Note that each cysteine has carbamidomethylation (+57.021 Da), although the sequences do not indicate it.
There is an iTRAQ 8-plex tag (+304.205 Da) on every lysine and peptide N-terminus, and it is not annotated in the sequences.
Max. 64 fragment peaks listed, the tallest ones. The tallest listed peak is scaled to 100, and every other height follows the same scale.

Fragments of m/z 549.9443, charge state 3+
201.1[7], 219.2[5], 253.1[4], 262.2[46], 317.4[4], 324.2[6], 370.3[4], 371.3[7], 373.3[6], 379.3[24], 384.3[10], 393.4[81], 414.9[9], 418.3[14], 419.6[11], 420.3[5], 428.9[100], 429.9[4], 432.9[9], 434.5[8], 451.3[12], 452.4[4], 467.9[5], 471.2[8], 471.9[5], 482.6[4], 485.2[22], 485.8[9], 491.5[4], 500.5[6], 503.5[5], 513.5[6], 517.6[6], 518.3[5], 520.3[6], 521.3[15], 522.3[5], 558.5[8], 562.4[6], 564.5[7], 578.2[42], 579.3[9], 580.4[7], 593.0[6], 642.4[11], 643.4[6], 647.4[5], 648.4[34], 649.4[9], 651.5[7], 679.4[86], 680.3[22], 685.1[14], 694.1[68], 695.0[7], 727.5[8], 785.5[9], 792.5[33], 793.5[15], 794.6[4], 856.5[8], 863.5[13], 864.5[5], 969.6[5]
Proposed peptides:
1. LDDHAITGGSDSR (confidence 99%)
Mods: only the fixed ones | Calculated monoisotopic mass: 1646.8167 Da | Precursor mass error: -3.4 ppm | Cleavages seen: 10 of 12 | Source protein: Transducin beta-like protein 3 (Tbl3, Q5U2W5) | Residues: 616-628 | Precursor neutral mass: 1646.811 Da
Matched peaks: 262.2 = y(2) +SR | 521.3 = y(5) +GSD | 578.2 = y(6) +G | 679.4 = y(7) +T | 792.5 = y(8) +I | 863.5 = y(9) +A | 558.5 = y(11)^2 +DH | 418.3 = b(1) +L | 648.4 = b(3) +DD | 785.5 = b(4) +H | 393.4 = b(4)^2 | 856.5 = b(5) +A | 428.9 = b(5)^2 | 969.6 = b(6) +I | 485.2 = b(6)^2 | 564.5 = b(8)^2 +TG | 593.0 = b(9)^2 +G | 694.1 = b(11)^2 +SD | 685.1 = b(11)-18^2 | 522.3 = y(5) isotope | 579.3 = y(6) isotope | 649.4 = b(3) isotope | 680.3 = y(7) isotope | 793.5 = y(8) isotope | 864.5 = y(9) isotope

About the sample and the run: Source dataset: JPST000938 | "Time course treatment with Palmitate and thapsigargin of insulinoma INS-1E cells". The sample is from Rattus rattus. Recorded for this sample: material: INS-1E insulinoma cells; strain: INS-1E. Digestion was done with trypsin. Acquisition details: instrument LTQ Orbitrap Velos, fragmentation CID. Fragments were measured at unit resolution, so match them within 0.5 m/z.